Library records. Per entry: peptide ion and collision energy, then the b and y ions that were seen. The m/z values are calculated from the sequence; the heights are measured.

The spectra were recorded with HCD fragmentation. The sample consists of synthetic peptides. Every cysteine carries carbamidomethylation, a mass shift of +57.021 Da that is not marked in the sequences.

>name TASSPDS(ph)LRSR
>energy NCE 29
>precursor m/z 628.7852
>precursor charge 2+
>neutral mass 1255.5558
# ProductMz  int [%]  label
173.09  100  b(2)
175.12  16  y(1)
260.12  34  b(3)
347.16  21  b(4)
455.71  89  y(7)²⁺
499.23  64  y(8)²⁺
542.74  64  y(9)²⁺
559.24  29  b(6)
698.33  50  y(5)
910.41  98  y(7)
997.45  19  y(8)
1084.48  33  y(9)

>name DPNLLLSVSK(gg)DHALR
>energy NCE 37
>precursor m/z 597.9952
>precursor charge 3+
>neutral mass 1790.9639
# ProductMz  int [%]  label
175.12  24  y(1)
213.09  27  b(2)
248.65  4  y(4)²⁺
288.20  15  y(2)
306.17  2  y(5)²⁺
327.13  55  b(3)
359.24  24  y(3)
427.24  7  y(6)²⁺
440.21  27  b(4)
470.75  50  y(7)²⁺
496.30  71  y(4)
520.29  28  y(8)²⁺
553.30  10  b(5)
563.80  60  y(9)²⁺
611.33  51  y(5)
620.34  42  y(10)²⁺
676.89  18  y(11)²⁺
733.43  4  y(12)²⁺
853.46  24  y(6)
940.50  100  y(7)
1039.56  26  y(8)
1126.60  70  y(9)
1239.68  21  y(10)
1352.76  4  y(11)

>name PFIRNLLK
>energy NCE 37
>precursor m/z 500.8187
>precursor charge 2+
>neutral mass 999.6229
# ProductMz  int [%]  label
147.11  100  y(1)
244.17  1  y(4)²⁺
245.13  14  b(2)
257.66  2  b(4)²⁺
260.20  11  y(2)
314.68  22  b(5)²⁺
358.21  2  b(3)
371.22  21  b(6)²⁺
373.28  2  y(3)
452.29  4  y(7)²⁺
487.32  2  y(4)
514.31  10  b(4)
628.36  44  b(5)
643.42  8  y(5)
741.44  53  b(6)
756.51  27  y(6)
854.52  23  b(7)
903.58  41  y(7)